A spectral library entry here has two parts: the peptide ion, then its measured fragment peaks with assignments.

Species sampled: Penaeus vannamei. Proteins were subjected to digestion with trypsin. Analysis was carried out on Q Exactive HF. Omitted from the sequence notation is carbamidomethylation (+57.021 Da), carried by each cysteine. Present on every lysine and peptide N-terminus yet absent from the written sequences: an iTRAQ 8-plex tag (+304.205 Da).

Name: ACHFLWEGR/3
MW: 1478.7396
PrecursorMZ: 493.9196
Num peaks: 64
102.055 16 E immonium
104.053 31
110.071 100 H immonium
130.065 6
133.043 9 C(cam) immonium
136.076 49
143.100 6
145.099 8
153.108 10
156.076 10
158.080 6
159.091 17 W immonium
160.087 9
163.111 5
165.055 31
175.119 17 y1
182.081 48
201.183 10
203.184 7
219.192 9
232.141 24 y2
233.095 8
247.108 16
253.079 23
261.090 18
284.122 5
293.112 38
305.209 10 whole tag
313.179 11
323.175 29
337.172 27 b3^2
348.251 5 a1
361.181 7 y3
362.226 12
376.246 55 b1
396.708 8
410.704 9 b4^2
419.290 7
440.276 10
445.267 16
446.277 7
447.284 63
451.315 8
486.275 5
497.297 7
508.283 13 a2
518.358 15
525.292 22
536.277 40 b2
545.352 7
546.352 87
547.261 31 y4
639.374 8
645.340 6 a3
649.357 5
660.346 39 y5
673.335 11 b3
677.393 31
754.405 10
791.404 5
806.430 12
807.416 27 y6
868.442 7
869.434 11
Conf.: 99%

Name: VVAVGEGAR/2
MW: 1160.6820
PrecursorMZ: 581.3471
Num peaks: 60
112.087 2 R-17 immonium
126.501 1
143.101 9
143.110 6
144.096 2
145.099 18
145.110 5
154.122 2
157.109 2 y1-18
158.092 8 y1-17
161.110 2
163.110 7
175.119 22 y1
188.148 3
201.182 27
209.528 1
219.191 15
219.212 5
229.129 3 y2-17
257.168 4
270.180 2 int VAV
285.163 3
286.150 6 y3-17
303.177 31 y3
304.223 4
305.210 12 whole tag
356.197 2
376.283 12 a1
403.275 5
404.278 61 b1
415.194 2 y4-17
472.212 5 y5-17
472.266 3
475.353 2 a2
489.241 15 y5
501.285 4
503.347 17 b2
556.294 2
571.284 2 y6-17
572.349 3 prec-18^2
574.384 15 b3
588.311 9 y6
641.334 2 y7-18
642.319 3 y7-17
659.346 32 y7
673.455 6 b4
730.469 4 b5
740.395 2 y8-18
741.390 2 y8-17
758.416 75 y8
768.401 6
840.463 3
857.484 100
859.505 8 b6
943.504 23
999.578 2
1001.579 7
1017.590 14
1019.589 33
1019.813 3
Conf.: 99%